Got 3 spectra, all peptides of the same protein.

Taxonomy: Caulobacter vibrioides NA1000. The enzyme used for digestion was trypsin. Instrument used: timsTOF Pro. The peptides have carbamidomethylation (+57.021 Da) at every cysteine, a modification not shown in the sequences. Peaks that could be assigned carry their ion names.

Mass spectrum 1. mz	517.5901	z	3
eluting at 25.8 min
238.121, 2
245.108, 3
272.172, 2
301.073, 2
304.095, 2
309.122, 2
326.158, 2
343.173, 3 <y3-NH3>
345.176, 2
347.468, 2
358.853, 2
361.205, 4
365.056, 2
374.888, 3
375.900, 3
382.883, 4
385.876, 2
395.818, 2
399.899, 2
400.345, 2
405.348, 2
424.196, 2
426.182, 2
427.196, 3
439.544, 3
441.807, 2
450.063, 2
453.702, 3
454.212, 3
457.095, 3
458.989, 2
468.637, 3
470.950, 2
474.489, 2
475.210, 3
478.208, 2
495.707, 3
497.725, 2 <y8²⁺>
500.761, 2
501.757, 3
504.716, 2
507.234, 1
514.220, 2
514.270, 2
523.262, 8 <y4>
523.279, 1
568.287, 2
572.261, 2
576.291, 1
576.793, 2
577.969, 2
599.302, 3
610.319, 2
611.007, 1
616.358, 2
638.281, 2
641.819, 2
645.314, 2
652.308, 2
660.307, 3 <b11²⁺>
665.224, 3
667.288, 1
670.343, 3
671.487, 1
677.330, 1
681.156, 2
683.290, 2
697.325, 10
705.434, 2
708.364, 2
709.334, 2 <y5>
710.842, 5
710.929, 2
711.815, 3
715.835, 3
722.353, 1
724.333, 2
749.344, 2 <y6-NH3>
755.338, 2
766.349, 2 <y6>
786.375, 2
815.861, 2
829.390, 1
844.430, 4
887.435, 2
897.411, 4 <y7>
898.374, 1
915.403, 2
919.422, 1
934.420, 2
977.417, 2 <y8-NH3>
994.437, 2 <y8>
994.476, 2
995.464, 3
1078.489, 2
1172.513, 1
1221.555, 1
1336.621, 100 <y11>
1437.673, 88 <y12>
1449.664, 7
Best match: LTGERPMGWYQGR
Posterior probability: 99%
Lower-ranked matches: none found

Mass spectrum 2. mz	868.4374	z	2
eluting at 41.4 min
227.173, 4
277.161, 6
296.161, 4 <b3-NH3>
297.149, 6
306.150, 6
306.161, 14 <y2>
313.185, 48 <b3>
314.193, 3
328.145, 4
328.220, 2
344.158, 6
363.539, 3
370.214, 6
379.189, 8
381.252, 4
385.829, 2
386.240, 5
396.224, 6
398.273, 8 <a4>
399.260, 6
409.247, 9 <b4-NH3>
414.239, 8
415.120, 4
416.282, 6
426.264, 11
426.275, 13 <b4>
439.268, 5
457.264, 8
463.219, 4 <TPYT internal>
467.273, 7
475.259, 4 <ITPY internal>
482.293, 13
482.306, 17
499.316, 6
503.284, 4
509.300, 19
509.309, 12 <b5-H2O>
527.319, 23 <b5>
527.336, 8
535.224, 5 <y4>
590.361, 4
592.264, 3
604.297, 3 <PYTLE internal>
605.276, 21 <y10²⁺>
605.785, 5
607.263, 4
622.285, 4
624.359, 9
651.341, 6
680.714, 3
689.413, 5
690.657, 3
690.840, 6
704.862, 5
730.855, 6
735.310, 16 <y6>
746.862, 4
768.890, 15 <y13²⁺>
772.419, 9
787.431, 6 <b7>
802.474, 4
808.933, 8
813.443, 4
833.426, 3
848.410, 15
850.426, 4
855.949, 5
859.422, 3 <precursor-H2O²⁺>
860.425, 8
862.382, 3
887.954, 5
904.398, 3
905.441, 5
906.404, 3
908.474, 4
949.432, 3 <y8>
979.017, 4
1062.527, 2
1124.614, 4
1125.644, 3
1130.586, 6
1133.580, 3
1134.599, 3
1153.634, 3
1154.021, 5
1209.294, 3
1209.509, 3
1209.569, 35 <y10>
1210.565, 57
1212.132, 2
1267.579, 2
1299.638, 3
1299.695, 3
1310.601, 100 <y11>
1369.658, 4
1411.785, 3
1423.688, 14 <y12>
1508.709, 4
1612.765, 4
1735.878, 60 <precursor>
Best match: AQLITPYTLEANDMR
Posterior probability: 99%
Lower-ranked matches: none found

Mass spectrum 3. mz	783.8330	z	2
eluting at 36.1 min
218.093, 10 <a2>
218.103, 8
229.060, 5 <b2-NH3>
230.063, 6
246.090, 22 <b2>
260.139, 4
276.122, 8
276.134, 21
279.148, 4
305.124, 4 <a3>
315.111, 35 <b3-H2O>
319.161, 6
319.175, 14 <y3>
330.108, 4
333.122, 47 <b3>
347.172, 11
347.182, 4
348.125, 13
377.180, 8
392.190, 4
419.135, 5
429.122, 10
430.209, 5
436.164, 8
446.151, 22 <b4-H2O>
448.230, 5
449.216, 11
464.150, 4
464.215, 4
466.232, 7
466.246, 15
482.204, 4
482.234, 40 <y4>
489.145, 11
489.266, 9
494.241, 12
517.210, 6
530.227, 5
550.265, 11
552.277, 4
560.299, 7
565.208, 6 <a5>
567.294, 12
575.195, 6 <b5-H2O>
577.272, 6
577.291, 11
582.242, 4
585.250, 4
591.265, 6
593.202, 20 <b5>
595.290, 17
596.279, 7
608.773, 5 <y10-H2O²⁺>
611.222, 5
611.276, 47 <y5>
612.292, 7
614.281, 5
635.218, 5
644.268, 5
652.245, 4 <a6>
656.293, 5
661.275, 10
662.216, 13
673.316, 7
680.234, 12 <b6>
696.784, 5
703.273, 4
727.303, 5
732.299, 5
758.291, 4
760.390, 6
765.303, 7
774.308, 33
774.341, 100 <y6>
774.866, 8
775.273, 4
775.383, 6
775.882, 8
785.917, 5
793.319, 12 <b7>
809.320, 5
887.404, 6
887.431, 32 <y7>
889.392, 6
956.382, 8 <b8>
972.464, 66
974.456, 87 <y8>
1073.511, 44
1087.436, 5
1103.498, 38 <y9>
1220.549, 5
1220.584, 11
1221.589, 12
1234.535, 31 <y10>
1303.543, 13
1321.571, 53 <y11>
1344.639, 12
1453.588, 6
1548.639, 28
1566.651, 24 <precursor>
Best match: NMSMESLYEYGSR
Posterior probability: 99%
Lower-ranked matches: none found
Probable co-eluting peptide: GFAAFTPDEAAAAAEK (2+), giving b3 (276.134), b4 (347.172), y5 (489.266), b5 (494.241), y6 (560.299), b6 (595.290), y10 (972.464), y11 (1073.511), b13 (1220.549), y12 (1220.584)

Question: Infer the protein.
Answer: Chitooligosaccharide deacetylase (CCNA_02688, A0A0H3CB99).

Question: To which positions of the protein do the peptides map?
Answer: NMSMESLYEYGSR (66-78), LTGERPMGWYQGR (153-165), AQLITPYTLEANDMR (201-215).

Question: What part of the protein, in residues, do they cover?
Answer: 41 of 304 residues (13%).